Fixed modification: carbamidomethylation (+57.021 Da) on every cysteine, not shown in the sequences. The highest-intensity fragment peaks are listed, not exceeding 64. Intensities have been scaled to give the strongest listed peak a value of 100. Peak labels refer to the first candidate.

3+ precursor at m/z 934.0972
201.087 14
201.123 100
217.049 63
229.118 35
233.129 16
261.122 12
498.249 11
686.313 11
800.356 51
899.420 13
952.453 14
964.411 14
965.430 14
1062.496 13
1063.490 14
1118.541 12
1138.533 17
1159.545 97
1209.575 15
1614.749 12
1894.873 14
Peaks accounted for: {"y4": 498.249, "y6": 686.313, "y7": 800.356, "y8": 899.420, "y9": 1062.496, "y10": 1159.545, "b2": 229.118, "b7": 964.411, "a2": 201.123, "int PY-28": 233.129, "int PY": 261.122, "y9 M+1": 1063.490}
Peptide: DIMDFWRPNYTTTPYVNGMYSTK (fairly confident, 90%)
Modifications: none
Calculated monoisotopic mass: 2799.2673 Da
Precursor mass error: +0.9 ppm
Bond coverage: 8 of 22
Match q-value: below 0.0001
Protein: Hydroxymethylglutaryl-CoA synthase (IGS65_003480, A0AAX1K430)
Location: 181-203
Neutral mass: 2799.270 Da
Order not fixed by the main ion series: D1-I2, M3-R7, P8-T13, G18-M19, Y20-K23

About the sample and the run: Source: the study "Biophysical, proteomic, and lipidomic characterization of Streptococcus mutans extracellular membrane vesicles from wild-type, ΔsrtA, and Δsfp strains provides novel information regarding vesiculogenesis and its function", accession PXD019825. Species sampled: Streptococcus mutans serotype C. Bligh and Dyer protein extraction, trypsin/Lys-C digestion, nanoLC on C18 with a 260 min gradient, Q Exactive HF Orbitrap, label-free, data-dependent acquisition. Sample details: material: cytoplasmic membrane; medium: Terleckyj defined medium; genotype: srtA deletion. The protein sample was treated with trypsin for digestion. Tandem mass spectra were obtained on Q Exactive HF.